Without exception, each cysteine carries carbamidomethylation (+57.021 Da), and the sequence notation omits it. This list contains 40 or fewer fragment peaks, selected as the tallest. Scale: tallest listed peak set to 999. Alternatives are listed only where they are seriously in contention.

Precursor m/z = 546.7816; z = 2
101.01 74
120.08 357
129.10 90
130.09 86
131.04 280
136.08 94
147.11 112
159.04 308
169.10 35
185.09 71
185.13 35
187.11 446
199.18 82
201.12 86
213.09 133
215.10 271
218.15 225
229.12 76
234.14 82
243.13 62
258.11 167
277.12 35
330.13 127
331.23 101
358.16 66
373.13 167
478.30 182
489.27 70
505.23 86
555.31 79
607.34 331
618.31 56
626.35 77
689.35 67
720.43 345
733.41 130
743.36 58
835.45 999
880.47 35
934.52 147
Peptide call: [+43.0058]-DVDLEFLAK (0.99)
Calculated mass: 1091.5499 Da
Mass error: -1.1 ppm
From protein: Transitional endoplasmic reticulum ATPase (VCP, P55072)
Species: Homo sapiens
Neutral mass: 1091.549 Da
Order not shown by the fragments: none
Annotation: {"120.08": "F immonium", "129.10": "y1-18", "130.09": "y1-17", "131.04": "a1", "147.11": "y1", "159.04": "b1", "185.13": "int(LA)", "187.11": "int(VD-28)", "201.12": "y2-17", "215.10": "int(VD)", "218.15": "y2", "229.12": "int(DL)", "243.13": "int(LE)", "258.11": "b2", "277.12": "int(EF)", "331.23": "y3", "358.16": "int(DLE)", "373.13": "b3", "478.30": "y4", "505.23": "int(DLEF)", "607.34": "y5", "720.43": "y6", "835.45": "y7", "934.52": "y8"}

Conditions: Source species: Homo sapiens. Conditions of this sample: material: cells; strain: 143B.TK- and its rho0 derivative (mixed); method: SILAC labelling, Q Exactive; silac mix: rho0 cells versus parental 143B.TK- cells; fraction: pH 6. enzyme=trypsin. Ion dissociation was performed by HCD.